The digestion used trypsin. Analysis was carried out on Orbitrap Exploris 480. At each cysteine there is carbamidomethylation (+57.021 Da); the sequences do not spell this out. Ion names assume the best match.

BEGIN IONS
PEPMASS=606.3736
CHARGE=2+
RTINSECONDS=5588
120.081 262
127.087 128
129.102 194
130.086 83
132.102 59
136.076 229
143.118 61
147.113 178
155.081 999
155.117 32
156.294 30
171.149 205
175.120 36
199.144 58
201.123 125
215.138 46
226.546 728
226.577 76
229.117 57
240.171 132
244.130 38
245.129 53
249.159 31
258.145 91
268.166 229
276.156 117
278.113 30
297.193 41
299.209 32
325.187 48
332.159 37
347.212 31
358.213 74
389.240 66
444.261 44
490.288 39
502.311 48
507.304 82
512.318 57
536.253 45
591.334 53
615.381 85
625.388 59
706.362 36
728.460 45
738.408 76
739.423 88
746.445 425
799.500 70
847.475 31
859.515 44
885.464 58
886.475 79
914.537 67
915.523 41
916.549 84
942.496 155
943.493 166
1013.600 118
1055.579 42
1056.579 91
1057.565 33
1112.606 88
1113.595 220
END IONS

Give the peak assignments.
ion	m/z
y1	147.113
y2	276.156
y3	389.240
y6	746.445
y8	916.549
y9	1013.600
y9^2	507.304
b2	199.144
y1-H2O	129.102
y1-NH3	130.086
y2-H2O	258.145
a2	171.149
internal PGI	268.166
internal IPF	358.213
imm F	120.081

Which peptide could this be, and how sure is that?
VVPGIPFLLEK
Chance of being right: 0.99

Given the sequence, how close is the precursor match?
theoretical_mz=606.3735; error=+0.1 ppm.

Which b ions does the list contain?
b2.

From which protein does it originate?
Glycosyltransferase family 4 protein (CBS1_07250, A0ABX5QSX7), residues 51 to 61.

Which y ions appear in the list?
y1, y2, y3, y6, y8 and y9.